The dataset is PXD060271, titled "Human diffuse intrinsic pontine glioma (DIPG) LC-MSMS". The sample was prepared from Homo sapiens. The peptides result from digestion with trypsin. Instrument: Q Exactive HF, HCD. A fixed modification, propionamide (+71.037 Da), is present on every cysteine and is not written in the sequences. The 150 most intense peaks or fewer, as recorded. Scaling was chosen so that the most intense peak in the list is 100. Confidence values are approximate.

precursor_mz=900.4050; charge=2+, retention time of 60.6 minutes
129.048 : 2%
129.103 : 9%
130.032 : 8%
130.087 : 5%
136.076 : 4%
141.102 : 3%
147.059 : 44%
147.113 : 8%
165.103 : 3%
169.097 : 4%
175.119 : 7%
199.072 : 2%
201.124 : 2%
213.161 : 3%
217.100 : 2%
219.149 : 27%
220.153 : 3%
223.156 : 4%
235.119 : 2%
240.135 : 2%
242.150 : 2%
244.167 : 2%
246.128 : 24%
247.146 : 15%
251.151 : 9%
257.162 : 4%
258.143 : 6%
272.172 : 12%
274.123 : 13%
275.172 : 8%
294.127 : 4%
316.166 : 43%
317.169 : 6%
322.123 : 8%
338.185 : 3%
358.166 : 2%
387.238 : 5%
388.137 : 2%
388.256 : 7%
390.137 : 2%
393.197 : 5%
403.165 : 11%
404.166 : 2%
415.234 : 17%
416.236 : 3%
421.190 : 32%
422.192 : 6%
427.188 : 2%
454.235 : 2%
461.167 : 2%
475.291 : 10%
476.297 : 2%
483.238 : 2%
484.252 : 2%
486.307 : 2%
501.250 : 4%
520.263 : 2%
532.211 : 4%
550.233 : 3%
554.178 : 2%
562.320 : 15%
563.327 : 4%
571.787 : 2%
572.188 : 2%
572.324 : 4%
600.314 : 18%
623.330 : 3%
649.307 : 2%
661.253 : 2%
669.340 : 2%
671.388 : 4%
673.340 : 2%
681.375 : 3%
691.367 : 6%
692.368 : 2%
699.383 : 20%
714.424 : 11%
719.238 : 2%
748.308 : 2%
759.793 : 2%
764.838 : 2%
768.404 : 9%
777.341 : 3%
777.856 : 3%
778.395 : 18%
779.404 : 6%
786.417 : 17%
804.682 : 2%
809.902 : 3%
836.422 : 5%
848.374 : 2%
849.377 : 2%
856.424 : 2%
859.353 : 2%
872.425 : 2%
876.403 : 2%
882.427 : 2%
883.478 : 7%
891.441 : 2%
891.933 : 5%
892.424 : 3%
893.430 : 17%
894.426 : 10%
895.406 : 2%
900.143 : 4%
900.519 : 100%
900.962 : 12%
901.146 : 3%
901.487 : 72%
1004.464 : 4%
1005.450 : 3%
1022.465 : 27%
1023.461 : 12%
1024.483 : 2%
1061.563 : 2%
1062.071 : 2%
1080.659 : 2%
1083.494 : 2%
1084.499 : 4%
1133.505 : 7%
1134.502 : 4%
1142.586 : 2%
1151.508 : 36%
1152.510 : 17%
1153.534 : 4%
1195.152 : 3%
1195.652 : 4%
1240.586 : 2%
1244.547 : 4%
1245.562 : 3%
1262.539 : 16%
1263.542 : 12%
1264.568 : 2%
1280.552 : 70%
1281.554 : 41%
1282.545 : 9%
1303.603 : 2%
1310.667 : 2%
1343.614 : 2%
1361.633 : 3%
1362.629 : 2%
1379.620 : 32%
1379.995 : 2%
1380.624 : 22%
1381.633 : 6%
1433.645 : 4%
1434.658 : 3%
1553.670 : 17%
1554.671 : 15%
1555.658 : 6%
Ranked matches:
1) VFCVEEEDSESSLQK (prob. 99%)
Formula: C75H118N18O31S | Monoisotopic mass: 1798.7931 Da | Bond coverage: 13 of 14 | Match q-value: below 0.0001 | Source protein: Ribosomal RNA processing protein 1 homolog B (RRP1B, Q14684)
Peak labels:
y1 147.11
y2 275.17
y3 388.26
y4 475.29
y5 562.32
y6 691.37
y7 778.40
y8 893.43
y9 1022.47
y10 1151.51
y11 1280.55
y12 1379.62
y13 1553.67
y13 2+ 777.34
b2 247.15
b3 421.19
b4 520.26
b5 649.31
y1-H2O 129.10
y1-NH3 130.09
y2-H2O 257.16
y2-NH3 258.14
y8-NH3 876.40
y9-H2O 1004.46
y9-NH3 1005.45
y10-H2O 1133.51
y11-H2O 1262.54
a2 219.15
a3 393.20
internal SL 201.12
internal LQ 242.15
internal CV-CO 246.13
internal CV 274.12
internal FC-CO 294.13
internal FC 322.12
internal EEE 388.14
internal CVE 403.17
internal CVEE 532.21
internal FCVE 550.23
a2 isotope 220.15
internal CVE isotope 404.17
b3 isotope 422.19
y4 isotope 476.30
y5 isotope 563.33
y6 isotope 692.37
y7 isotope 779.40
y8 isotope 894.43
y9 isotope 1023.46
y10-H2O isotope 1134.50
y10 isotope 1152.51
y11-H2O isotope 1263.54
y11 isotope 1281.55
y12 isotope 1380.62
y12 2nd isotope 1381.63
y13 isotope 1554.67